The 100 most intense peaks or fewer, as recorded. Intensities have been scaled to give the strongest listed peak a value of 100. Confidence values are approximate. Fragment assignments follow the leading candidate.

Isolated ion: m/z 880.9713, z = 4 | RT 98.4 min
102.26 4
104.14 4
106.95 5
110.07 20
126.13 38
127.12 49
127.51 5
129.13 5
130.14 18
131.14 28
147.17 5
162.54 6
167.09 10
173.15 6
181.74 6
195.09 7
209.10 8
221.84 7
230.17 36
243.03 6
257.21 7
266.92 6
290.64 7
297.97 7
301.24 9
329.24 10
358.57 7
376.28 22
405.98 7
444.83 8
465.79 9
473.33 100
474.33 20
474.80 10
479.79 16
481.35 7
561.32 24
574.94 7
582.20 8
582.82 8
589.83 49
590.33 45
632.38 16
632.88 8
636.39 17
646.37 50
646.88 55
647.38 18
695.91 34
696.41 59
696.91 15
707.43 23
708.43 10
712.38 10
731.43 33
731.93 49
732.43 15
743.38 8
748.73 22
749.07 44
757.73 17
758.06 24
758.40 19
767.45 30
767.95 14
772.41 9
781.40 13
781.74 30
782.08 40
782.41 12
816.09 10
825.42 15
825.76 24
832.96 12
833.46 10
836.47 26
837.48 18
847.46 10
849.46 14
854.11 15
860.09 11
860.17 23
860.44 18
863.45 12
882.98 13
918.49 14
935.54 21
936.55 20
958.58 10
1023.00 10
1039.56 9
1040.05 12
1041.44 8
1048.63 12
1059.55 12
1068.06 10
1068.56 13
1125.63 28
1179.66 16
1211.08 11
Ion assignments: 376.28 = y1+; 473.33 = y2+; 636.39 = y3+; 707.43 = y4+; 836.47 = y5+; 935.54 = y6+; 1048.63 = y7+; 1179.66 = y8+; 781.74 = y21+++; 958.58 = b5+; 479.79 = b5++; 561.32 = b6++; 589.83 = b7++; 646.37 = b8++; 695.91 = b9++; 731.43 = b10++; 757.73 = b19+++; 781.40 = b20+++; 167.09 = int. GH-CO; 195.09 = int. GH; 209.10 = int. HA; 110.07 = Imm-H; 230.17 = whole tag; 126.13 = reporter; 127.12 = reporter; 129.13 = reporter; 130.14 = reporter; 131.14 = reporter; 474.33 = y2+ 13C; 590.33 = b7++ 13C; 646.88 = b8++ 13C; 647.38 = b8++ 13C2; 708.43 = y4+ 13C; 731.93 = b10++ 13C; 732.43 = b10++ 13C2; 758.06 = b19+++ 13C; 758.40 = b19+++ 13C2; 782.08 = y21+++ 13C; 782.41 = y21+++ 13C2; 837.48 = y5+ 13C; 936.55 = y6+ 13C
Proposed sequence: [TMT6plex]-K[TMT6plex]EGGQYGLVAAC[Carbamidomethyl]AAGGQGHAMIVEAYPK[TMT6plex], probability 0.99
Modifications: a TMT 6/10/11-plex tag on the N-terminus, a TMT 6/10/11-plex tag on K1, carbamidomethylation on C12 and a TMT 6/10/11-plex tag on K28
Theoretical neutral mass: 3519.8575 Da
Error: -0.4 ppm
Share of listed intensity explained: 60%
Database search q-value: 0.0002
Protein match: Trifunctional enzyme subunit beta, mitochondrial (HADHB, A0ABI7XL76)
Location: 482-509
Taxon: Felis catus
Neutral mass: 3519.856 Da

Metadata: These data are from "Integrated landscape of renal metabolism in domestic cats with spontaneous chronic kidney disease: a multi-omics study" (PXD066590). The sample was prepared from Felis catus. Sample details: material: kidney medulla. The protease used was trypsin. Instrument = Orbitrap Fusion Lumos.